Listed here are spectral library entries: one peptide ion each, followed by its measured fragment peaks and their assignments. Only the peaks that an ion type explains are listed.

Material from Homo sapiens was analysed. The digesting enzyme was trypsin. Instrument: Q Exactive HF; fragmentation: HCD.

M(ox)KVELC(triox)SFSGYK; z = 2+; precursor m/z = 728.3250
120.081[13] Imm-F
129.102[53] y1-18
130.087[19] y1-17
136.076[21] Imm-Y
147.113[50] y1
212.139[20] b2-64
276.138[41] b2
310.177[21] y2
367.198[71] y3
375.206[45] b3
376.155[70] b6-17(2+)
454.230[100] y4
504.249[25] b4
601.298[69] y5
617.330[30] b5
688.330[77] y6
839.324[34] y7
952.408[16] y8
Reliability: probable, 90%